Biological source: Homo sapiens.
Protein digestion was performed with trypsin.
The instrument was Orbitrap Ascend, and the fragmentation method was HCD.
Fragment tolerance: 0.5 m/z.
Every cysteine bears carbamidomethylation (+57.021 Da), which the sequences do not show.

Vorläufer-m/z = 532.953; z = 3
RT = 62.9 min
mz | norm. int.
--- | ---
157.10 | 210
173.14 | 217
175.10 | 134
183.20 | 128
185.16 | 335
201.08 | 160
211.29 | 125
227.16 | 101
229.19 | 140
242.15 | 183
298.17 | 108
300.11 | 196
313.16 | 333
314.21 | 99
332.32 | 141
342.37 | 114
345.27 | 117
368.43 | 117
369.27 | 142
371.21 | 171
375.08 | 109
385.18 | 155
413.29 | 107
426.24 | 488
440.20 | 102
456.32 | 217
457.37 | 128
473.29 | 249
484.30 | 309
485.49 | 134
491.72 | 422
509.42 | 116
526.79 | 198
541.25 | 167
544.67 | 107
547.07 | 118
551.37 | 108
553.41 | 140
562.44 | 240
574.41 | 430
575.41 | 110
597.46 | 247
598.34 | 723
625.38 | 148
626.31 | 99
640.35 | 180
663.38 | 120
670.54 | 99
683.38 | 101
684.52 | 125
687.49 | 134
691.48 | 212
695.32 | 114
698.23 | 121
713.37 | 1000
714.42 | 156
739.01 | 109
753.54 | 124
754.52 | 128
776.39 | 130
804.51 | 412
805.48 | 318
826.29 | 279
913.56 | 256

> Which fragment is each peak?
242.15  y2
313.16  y3
426.24  y4
541.25  y5
598.34  y6
713.37  y7
913.56  y9
413.29  b4
484.30  b5
597.46  b6
695.32  y7-H2O
456.32  a5
157.10  y3++ or a2
185.16  y1 or b2
485.49  b5 13C
714.42  y7 13C

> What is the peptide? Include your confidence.
1) LAVEALSSLDGDLAGR[+10.0083] [99%]

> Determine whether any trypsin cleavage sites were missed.
Missed sites: 0.

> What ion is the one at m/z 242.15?
m/z 242.15 represents y2, namely the last 2 residues (GR), charge 1+.

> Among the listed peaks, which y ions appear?
y2, y3, y4, y5, y6, y7 and y9.

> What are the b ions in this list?
b4, b5 and b6.